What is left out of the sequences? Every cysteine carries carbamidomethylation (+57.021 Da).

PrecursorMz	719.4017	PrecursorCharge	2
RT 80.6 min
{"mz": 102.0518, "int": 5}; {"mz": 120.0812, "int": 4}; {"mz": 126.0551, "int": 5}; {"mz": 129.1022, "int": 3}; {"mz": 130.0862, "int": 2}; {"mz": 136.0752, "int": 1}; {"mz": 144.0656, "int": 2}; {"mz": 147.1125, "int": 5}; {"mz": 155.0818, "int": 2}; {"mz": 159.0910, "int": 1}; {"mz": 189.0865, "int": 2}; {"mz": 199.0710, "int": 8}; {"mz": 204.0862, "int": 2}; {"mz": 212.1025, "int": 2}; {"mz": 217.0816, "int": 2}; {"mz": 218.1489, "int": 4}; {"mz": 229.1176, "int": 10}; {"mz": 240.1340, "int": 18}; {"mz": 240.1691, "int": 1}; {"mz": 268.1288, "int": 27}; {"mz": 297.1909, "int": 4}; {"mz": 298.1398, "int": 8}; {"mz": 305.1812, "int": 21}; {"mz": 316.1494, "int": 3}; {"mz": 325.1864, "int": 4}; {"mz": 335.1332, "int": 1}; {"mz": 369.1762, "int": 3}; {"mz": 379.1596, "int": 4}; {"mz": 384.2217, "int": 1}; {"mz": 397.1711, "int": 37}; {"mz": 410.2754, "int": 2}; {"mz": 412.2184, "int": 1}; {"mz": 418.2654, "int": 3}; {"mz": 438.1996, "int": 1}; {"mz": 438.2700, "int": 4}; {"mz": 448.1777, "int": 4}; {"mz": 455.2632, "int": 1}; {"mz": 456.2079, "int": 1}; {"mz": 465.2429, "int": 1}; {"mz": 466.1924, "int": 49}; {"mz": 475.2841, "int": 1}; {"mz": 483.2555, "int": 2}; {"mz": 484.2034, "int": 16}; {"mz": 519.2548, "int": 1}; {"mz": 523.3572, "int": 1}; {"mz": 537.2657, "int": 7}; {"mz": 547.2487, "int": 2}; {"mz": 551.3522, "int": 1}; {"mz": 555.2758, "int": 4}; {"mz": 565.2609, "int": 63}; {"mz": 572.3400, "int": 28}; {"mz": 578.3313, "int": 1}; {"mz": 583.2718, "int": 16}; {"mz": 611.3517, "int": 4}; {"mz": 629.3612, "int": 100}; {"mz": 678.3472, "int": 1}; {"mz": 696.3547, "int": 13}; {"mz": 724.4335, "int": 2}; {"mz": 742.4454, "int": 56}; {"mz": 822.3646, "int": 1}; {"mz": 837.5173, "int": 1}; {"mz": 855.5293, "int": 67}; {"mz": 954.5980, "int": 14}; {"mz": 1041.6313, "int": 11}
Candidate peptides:
  [-17.0265]-QGVESVILGPGISAK	secure
Modifications: cyclisation to pyroglutamate on the N-terminus | Matched intensity: 91% | Source protein: TipA protein (SMACR_08092, A0A8S8ZRK0) | Residues the ladder does not order: Q1-V3
Ions assigned: y(1)-H2O (129.1022); y(1)-NH3 (130.0862); y(1) (147.1125); internal GP (155.0818); internal ES-CO (189.0865); internal ES-H2O (199.0710); internal GPG (212.1025); internal ES (217.0816); y(2) (218.1489); internal VE (229.1176); a(3) (240.1340); b(3) (268.1288); internal VES-H2O (298.1398); y(3) (305.1812); internal VES (316.1494); internal LGPG (325.1864); a(4) (369.1762); b(4)-H2O (379.1596); b(4) (397.1711); y(4) (418.2654); a(5) (456.2079); b(5)-H2O (466.1924); y(5) (475.2841); b(5) (484.2034); a(6) (555.2758); b(6)-H2O (565.2609); y(6) (572.3400); b(6) (583.2718); y(7)-H2O (611.3517); y(7) (629.3612); b(7)-H2O (678.3472); b(7) (696.3547); y(8)-H2O (724.4335); y(8) (742.4454); y(9)-H2O (837.5173); y(9) (855.5293); y(10) (954.5980); y(11) (1041.6313)

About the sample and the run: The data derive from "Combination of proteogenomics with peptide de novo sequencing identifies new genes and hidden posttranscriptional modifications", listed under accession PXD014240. Sample species: Sordaria macrospora. Mycelium ground in liquid nitrogen, buffer extraction, ethanol precipitation, trypsin or GluC digestion; fractionated peptides on Ultimate 3000 nanoLC with Q Exactive HF, or unfractionated on Orbitrap Fusion Lumos for label-free quantification and PRM; PEAKS searches. Sample conditions: strain: R19027 (wild type); genotype: wild type; genome: PRJNA391581; material: mycelium; time: 7 days; medium: BMM liquid medium; method: trypsin digestion, pH 8. The proteins had been digested by trypsin.